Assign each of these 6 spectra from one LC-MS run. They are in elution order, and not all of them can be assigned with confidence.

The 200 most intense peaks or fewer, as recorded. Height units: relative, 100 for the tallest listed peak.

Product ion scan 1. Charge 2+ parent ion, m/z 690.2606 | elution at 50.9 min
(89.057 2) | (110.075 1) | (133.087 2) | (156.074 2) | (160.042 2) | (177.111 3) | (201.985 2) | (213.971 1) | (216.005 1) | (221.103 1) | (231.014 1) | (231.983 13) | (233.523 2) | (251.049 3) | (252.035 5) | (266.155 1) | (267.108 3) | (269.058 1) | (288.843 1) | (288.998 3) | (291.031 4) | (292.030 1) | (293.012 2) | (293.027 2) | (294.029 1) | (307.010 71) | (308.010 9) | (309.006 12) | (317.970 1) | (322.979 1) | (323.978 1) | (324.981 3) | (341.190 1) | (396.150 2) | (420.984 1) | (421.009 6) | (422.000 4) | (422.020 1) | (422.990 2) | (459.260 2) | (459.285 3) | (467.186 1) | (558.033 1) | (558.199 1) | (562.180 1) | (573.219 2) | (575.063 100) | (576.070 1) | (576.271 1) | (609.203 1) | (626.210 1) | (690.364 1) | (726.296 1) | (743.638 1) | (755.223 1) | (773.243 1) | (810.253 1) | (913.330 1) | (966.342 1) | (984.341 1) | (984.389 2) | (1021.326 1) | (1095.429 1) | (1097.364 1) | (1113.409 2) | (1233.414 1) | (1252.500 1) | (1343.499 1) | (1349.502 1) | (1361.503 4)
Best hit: EHEAC[Carbamidomethyl]C[Carbamidomethyl]HDH[Carbamidomethyl]K
Est. probability: 0.35
Ion assignments: b2 (267.108) | y2 (341.190) | b3 (396.150) | b4 (467.186) | b5-H2O (609.203) | y6 (913.330) | y7 (984.389) | b8-H2O (1021.326) | y8 (1113.409) | b9 (1233.414)

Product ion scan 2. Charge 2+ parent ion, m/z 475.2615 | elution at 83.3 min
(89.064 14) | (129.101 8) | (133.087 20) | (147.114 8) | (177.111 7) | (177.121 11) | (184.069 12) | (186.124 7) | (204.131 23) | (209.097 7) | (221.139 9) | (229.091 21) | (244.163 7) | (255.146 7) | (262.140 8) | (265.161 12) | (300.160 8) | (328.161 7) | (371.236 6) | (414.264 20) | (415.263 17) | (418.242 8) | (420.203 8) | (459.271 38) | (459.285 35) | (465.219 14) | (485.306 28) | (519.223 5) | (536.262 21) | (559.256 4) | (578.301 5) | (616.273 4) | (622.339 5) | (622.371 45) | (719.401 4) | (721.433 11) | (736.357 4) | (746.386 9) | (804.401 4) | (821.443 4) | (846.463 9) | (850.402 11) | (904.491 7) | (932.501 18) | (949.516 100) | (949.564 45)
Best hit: [Carbamidomethyl]-GNVHAPIGK
Est. probability: 0.85
Bond coverage: 7 of 8 | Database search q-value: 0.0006
Ion assignments: y1-H2O (129.101) | y1 (147.114) | y2-H2O (186.124) | y2 (204.131) | b2 (229.091) | a3 (300.160) | b3 (328.161) | y4 (414.264) | y8++ (418.242) | b4 (465.219) | y5 (485.306) | b5-NH3 (519.223) | b5 (536.262) | b6-NH3 (616.273) | y6 (622.371) | y7 (721.433) | b7 (746.386) | p (949.516)

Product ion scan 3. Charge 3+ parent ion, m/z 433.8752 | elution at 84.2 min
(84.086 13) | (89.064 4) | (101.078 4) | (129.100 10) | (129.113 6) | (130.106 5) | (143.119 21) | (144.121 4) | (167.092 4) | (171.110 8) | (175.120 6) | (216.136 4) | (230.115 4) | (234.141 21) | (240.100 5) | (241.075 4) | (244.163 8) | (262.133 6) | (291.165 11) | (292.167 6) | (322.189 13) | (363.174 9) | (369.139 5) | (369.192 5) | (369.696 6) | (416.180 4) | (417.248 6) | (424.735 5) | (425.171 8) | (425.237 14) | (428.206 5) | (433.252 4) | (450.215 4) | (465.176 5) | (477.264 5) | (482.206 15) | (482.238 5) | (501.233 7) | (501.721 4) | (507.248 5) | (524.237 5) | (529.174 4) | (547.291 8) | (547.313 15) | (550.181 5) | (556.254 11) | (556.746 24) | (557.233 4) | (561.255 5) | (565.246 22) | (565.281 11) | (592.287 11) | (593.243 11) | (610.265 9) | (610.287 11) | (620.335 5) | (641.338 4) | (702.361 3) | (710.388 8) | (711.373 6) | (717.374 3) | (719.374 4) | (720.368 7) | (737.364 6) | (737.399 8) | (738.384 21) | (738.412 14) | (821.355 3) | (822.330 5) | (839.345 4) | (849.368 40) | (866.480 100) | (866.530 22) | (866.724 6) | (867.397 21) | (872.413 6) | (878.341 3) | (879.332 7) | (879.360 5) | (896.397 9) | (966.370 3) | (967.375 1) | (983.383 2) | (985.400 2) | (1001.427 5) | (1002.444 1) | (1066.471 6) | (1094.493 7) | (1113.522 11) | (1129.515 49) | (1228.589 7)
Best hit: AVQEDHITD[Carbamidomethyl]SK
Est. probability: 0.30
Also possible: AVQEDH[Carbamidomethyl]ITDSK (0.20)
Ion assignments (best match): a2 (143.119) | a2 isotope (144.121) | b2 (171.110) | y2-H2O (216.136) | y2 (234.141) | b4 (428.206) | y8++ (501.233) | y4 (507.248) | y9-H2O++ (556.254) | y9-NH3++ (556.746) | y5 (620.335) | y7 (872.413) | b9 (1066.471) | y9 (1129.515) | y10 (1228.589)

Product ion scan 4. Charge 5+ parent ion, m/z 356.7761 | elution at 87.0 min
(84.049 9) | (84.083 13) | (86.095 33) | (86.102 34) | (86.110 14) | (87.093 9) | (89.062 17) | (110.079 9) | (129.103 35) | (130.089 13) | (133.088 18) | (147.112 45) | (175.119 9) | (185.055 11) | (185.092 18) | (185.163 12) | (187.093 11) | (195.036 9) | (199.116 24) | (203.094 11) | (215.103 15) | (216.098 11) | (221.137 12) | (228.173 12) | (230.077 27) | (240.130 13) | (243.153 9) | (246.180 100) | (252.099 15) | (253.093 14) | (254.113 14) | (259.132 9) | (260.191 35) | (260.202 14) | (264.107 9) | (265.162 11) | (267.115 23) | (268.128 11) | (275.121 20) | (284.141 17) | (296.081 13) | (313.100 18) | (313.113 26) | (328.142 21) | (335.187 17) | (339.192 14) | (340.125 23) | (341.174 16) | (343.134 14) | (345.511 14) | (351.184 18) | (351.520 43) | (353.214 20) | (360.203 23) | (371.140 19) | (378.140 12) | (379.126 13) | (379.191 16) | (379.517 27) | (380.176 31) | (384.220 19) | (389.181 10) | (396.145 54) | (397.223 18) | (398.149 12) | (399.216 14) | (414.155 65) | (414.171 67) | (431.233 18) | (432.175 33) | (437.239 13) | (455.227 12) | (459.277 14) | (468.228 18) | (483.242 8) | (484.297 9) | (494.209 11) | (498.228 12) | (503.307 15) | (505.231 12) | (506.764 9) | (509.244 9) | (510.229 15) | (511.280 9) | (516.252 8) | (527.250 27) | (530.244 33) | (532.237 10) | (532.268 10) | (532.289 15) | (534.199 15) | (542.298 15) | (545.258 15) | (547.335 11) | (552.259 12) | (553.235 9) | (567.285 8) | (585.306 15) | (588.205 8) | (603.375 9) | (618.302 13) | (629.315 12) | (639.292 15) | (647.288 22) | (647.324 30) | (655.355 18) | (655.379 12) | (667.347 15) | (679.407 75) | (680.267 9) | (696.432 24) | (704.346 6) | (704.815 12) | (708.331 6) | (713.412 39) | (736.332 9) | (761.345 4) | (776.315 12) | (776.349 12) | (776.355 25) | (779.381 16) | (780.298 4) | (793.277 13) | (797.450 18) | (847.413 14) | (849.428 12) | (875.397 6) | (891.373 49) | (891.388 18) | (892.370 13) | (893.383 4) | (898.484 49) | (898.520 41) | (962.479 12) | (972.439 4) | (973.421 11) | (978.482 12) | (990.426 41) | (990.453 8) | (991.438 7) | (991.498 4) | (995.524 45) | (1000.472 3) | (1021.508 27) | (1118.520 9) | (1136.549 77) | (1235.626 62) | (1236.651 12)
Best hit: DNTTIVDGK[Carbamidomethyl]GHSHDVK
Est. probability: 0.35
Also possible: DNTTIVDGKGH[Carbamidomethyl]SHDVK (0.25); DNTTIVD[Carbamidomethyl]GKGHSHDVK (0.10)
Ion assignments (best match): imm L/I (86.095) | y1-H2O (129.103) | y1-NH3 (130.089) | y1 (147.112) | b2 (230.077) | y2 (246.180) | b3-H2O (313.113) | int(SHD) (340.125) | y9+++ (341.174) | y10+++ (379.517) | b4-H2O (414.155) | b4 (432.175) | b5-H2O (527.250) | b5 (545.258) | y5-H2O (567.285) | y5 (585.306) | y11++ (618.302) | y6-H2O (704.346) | y7 (779.381) | y9 (1021.508) | y10-H2O (1118.520) | y10 (1136.549) | y11 (1235.626)

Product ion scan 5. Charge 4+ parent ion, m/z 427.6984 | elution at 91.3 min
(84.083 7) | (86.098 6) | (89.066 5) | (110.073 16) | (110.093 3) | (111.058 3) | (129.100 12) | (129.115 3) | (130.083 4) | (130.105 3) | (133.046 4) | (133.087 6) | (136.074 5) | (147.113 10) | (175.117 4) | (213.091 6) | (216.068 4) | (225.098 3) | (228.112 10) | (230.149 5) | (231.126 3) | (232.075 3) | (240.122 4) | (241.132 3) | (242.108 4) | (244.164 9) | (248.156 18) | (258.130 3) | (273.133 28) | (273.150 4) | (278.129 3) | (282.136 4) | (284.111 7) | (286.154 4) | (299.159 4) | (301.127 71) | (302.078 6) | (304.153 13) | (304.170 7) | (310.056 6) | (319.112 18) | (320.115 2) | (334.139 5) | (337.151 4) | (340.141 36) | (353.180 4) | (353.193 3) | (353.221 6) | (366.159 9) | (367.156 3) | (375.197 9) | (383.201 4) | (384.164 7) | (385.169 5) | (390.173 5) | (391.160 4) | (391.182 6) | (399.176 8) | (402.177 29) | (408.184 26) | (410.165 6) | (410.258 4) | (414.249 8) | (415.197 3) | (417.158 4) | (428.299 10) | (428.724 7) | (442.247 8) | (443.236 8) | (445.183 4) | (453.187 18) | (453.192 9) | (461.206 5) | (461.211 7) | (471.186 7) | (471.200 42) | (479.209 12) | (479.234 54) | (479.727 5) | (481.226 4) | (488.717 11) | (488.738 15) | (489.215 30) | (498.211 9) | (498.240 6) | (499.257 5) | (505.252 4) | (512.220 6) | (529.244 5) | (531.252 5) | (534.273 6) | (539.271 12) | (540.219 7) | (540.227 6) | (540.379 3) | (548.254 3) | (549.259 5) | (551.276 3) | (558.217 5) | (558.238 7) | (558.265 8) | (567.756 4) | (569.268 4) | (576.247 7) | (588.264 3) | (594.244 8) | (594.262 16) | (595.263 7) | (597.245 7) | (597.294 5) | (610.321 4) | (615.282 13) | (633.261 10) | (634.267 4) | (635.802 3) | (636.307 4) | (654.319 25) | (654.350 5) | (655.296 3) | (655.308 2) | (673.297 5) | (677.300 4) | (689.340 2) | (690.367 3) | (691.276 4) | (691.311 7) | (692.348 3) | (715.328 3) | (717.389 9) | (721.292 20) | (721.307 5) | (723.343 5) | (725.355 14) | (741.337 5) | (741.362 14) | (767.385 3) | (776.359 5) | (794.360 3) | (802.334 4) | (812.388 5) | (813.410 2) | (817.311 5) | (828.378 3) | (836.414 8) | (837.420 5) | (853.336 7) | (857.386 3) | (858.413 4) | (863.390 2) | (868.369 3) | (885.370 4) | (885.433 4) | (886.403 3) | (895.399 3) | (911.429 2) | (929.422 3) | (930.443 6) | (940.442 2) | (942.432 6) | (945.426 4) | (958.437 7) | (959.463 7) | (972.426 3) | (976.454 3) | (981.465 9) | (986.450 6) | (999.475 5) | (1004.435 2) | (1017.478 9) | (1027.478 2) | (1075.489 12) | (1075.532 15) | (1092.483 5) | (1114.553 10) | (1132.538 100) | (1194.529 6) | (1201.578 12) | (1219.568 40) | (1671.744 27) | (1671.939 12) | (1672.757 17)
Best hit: HYTSSGVREPDAC[Carbamidomethyl]TK
Est. probability: 0.75
Ion assignments: imm H (110.073) | imm R (129.115) | imm Y (136.074) | y1 (147.113) | y2-H2O (230.149) | int(AC[Carbamidomethyl]) (232.075) | y4++ (240.122) | y2 (248.156) | a2 (273.133) | int(RE) (286.154) | b2 (301.127) | y6-H2O++ (337.151) | b3-H2O (384.164) | y3-H2O (390.173) | y3-NH3 (391.160) | b3 (402.177) | y3 (408.184) | y4-H2O (461.211) | b4-H2O (471.200) | y4 (479.234) | y8-H2O++ (479.727) | y8++ (488.738) | b4 (489.215) | b10-NH3++ (549.259) | b5-H2O (558.238) | y10-NH3++ (558.265) | b5 (576.247) | y5 (594.262) | y5 isotope (595.263) | b11++ (615.282) | b6 (633.261) | b6 isotope (634.267) | y6-H2O (673.297) | y6 (691.311) | y7-H2O (802.334) | y8-H2O (958.437) | y8 (976.454) | b9-H2O (999.475) | b9 (1017.478) | y9 (1075.532) | y10-H2O (1114.553) | y10 (1132.538) | y11-H2O (1201.578) | y11 (1219.568)

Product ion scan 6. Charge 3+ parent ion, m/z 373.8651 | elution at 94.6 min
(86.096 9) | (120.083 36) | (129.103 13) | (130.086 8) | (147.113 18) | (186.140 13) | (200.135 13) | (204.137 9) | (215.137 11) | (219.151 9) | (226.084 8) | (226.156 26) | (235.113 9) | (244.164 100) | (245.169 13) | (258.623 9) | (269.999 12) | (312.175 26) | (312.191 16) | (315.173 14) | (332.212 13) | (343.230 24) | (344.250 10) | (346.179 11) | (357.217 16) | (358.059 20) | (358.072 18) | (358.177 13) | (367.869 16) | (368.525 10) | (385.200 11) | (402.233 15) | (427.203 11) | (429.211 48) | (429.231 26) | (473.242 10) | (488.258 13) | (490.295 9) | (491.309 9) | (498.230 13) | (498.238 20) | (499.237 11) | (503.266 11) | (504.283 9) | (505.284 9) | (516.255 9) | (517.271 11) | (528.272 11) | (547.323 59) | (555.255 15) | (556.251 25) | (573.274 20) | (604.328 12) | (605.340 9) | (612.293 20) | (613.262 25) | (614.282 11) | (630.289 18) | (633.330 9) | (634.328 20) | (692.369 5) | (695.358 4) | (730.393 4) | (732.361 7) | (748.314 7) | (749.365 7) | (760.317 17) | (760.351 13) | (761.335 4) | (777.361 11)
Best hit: [Carbamidomethyl]-RTNSGGFVPK
Est. probability: 0.70
Ion assignments: imm F (120.083) | y1-H2O (129.103) | y1-NH3 (130.086) | y1 (147.113) | y2 (244.164) | y2 isotope (245.169) | b2 (315.173) | y3 (343.230) | p-H2O+++ (367.869) | b3 (429.211) | a4 (488.258) | y4 (490.295) | b4-H2O (498.238) | b4-H2O isotope (499.237) | b4 (516.255) | y5 (547.323) | b5-H2O (555.255) | b5-NH3 (556.251) | b5 (573.274) | b6-H2O (612.293) | b6-NH3 (613.262) | b6 (630.289) | a7 (749.365) | b7-NH3 (760.351) | b7 (777.361)

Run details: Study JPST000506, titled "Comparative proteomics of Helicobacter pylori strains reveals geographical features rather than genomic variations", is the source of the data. Sample conditions: organism: Helicobacter pylori. Protease used: trypsin.